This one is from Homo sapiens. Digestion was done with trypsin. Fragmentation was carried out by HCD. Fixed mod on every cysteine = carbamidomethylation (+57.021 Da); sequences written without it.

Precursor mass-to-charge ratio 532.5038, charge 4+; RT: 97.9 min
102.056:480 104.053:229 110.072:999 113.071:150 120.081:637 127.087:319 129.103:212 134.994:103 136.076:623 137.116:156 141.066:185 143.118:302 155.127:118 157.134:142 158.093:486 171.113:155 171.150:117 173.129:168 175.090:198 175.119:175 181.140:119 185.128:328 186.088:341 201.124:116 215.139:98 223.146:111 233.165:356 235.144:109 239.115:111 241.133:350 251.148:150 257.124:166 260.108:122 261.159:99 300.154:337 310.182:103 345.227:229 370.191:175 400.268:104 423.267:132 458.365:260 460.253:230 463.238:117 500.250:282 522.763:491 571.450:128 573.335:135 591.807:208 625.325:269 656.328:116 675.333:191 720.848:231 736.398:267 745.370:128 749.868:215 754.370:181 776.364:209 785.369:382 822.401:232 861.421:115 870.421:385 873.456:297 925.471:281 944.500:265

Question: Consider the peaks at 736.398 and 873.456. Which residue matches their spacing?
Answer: The gap is 137.058, which matches histidine (H), residue mass 137.059.

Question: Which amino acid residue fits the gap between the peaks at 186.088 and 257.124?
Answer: Observed difference: 71.036. Matching residue: alanine (A). Residue mass: 71.037.

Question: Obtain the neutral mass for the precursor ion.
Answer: 2125.986 Da; that is (m/z − 1.00728) times 4.

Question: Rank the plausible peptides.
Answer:
- NAAMGLEEETHAHYIDVAR | 99%

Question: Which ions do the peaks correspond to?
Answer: 102.056 (immonium E), 104.053 (immonium M), 110.072 (immonium H), 136.076 (immonium Y), 143.118 (int GL-CO), 158.093 (a_2), 171.113 (int GL), 175.119 (y_1), 186.088 (b_2), 239.115 (b_3-H2O), 257.124 (b_3), 260.108 (int AMG), 300.154 (int GLE), 345.227 (y_3), 460.253 (y_4), 573.335 (y_5), 591.807 (y_10++), 656.328 (y_11++), 720.848 (y_12++), 736.398 (y_6), 776.364 (y_13-H2O++), 785.369 (y_13++), 861.421 (y_15-H2O++), 870.421 (y_15++), 873.456 (y_7), 944.500 (y_8)